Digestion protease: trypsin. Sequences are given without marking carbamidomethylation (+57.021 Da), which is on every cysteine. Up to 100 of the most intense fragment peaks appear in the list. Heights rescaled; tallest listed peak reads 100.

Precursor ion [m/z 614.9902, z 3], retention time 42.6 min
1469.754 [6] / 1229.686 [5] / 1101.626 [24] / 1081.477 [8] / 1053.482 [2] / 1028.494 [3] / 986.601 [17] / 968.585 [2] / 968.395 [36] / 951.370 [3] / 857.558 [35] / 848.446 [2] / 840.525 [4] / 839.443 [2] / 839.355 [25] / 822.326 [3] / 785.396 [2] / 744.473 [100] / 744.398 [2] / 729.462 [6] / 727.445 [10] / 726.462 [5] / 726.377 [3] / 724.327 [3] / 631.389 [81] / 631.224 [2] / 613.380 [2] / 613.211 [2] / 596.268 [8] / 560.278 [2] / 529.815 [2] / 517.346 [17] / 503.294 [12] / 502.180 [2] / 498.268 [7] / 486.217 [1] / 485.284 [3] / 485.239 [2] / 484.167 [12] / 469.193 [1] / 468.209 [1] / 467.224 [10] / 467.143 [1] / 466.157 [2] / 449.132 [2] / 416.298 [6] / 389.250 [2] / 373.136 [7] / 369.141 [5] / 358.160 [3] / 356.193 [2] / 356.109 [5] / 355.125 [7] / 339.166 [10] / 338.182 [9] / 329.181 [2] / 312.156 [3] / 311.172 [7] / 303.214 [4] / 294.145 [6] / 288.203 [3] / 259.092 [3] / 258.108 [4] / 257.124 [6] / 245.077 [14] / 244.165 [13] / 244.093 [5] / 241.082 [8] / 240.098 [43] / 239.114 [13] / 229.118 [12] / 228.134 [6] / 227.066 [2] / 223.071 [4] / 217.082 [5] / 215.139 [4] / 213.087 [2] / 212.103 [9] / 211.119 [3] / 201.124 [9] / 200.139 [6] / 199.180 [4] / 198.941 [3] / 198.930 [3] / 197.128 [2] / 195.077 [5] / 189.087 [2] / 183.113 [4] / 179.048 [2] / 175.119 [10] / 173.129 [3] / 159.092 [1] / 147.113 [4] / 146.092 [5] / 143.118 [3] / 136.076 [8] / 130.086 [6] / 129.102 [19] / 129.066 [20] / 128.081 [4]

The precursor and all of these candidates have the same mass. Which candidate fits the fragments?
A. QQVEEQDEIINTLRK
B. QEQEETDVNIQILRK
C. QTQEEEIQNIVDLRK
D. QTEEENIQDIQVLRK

A, peptide QQVEEQDEIINTLRK. Matched b and y ions: 13 for A, 4 for B, 3 for C and 3 for D.

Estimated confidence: 0.99
Peak annotations:
- 129.102: y1-18
- 130.086: y1-17
- 147.113: y1
- 197.128: internal TL-18
- 200.139: y3-17^2
- 201.124: internal VE-28
- 215.139: internal TL
- 217.082: internal DE-28
- 227.066: internal DE-18
- 228.134: internal QV
- 229.118: internal VE
- 239.114: b2-18
- 240.098: b2-17
- 241.082: internal EE-18
- 244.093: internal QD
- 245.077: internal DE
- 257.124: b2
- 258.108: internal EQ
- 259.092: internal EE
- 303.214: y2
- 311.172: internal INT-18
- 329.181: internal INT
- 338.182: b3-18
- 339.166: b3-17
- 355.125: internal EQD-18
- 356.193: b3
- 358.160: internal VEE
- 373.136: internal EQD
- 416.298: y3
- 467.224: b4-18
- 468.209: b4-17
- 485.239: b4
- 485.284: internal NTLR
- 486.217: internal QVEE
- 502.180: internal EEQD
- 517.346: y4
- 596.268: b5-18
- 613.380: y5-18
- 631.389: y5
- 724.327: b6-18
- 726.462: y6-18
- 727.445: y6-17
- 744.473: y6
- 839.355: b7-18
- 840.525: y7-17
- 857.558: y7
- 968.395: b8-18
- 968.585: y8-18
- 986.601: y8
- 1081.477: b9-18
- 1101.626: y9
- 1229.686: y10
- 1469.754: y12-18